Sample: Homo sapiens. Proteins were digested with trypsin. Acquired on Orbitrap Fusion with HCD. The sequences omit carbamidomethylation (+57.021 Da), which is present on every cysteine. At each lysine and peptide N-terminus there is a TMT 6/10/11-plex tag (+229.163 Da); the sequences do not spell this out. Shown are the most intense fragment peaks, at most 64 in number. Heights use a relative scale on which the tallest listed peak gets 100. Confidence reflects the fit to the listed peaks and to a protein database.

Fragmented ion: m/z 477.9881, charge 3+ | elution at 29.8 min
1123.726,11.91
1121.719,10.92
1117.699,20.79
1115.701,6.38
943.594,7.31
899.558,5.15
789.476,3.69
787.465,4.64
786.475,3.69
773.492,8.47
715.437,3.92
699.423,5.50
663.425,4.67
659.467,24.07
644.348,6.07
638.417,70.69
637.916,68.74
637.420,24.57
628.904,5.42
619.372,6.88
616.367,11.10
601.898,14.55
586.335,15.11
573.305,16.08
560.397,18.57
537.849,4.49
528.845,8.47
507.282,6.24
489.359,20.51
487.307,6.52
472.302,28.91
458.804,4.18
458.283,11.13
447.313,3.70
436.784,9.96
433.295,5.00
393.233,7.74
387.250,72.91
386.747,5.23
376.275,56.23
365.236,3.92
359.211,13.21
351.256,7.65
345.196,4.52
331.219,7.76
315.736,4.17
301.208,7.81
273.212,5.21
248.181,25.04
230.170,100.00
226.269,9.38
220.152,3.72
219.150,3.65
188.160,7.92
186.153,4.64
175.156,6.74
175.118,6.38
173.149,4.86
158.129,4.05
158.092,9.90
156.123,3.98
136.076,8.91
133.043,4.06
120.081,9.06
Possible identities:
#1 AKDVAIK - secure
Modifications: only the fixed ones | Calculated monoisotopic mass: 1430.9429 Da | Share of listed intensity explained: 41% | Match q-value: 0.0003 | Protein match: Mitogen-activated protein kinase kinase kinase 7 (MAP3K7, O43318) | Protein positions: 57-63 | Protein's organism: Homo sapiens | Measured neutral mass: 1430.942 Da | Residues whose order the peaks leave open: K2-D3
Fragment matches:
intact tag 230.170
a1 273.212
b1 301.208
y1 376.275
b3++ 387.250
b4++ 436.784
b5++ 472.302
y2 489.359
b6++ 528.845
y3 560.397
y4 659.467
b3 773.492
b5 943.594